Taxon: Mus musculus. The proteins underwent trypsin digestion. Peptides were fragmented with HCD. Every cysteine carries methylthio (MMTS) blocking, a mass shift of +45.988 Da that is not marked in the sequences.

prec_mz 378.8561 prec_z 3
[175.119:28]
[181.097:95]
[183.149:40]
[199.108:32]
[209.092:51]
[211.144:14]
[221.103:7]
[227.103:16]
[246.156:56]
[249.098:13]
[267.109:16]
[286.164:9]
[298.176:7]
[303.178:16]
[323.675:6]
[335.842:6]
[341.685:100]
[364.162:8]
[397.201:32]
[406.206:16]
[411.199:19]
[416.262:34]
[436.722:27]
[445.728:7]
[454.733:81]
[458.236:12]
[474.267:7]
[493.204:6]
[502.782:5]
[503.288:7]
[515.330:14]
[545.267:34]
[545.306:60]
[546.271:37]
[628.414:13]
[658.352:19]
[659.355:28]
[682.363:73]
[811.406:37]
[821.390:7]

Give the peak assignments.
175.119 is y1 +R, 303.178 is y2 +Q, 416.262 is y3 +L, 545.306 is y4 +E, 682.363 is y5 +H, 341.685 is y5++, 811.406 is y6 +E, 406.206 is y6++, 454.733 is y7++ +P, 335.842 is y8+++ +P, 227.103 is b2 +EP, 397.201 is y6-H2O++, 445.728 is y7-H2O++, 209.092 is b2-H2O, 199.108 is a2, 249.098 is internal EH-H2O, 267.109 is internal EH, 364.162 is internal PEH, 493.204 is internal PEHE

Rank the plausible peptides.
1) EPPEHELQR (prob. 99%)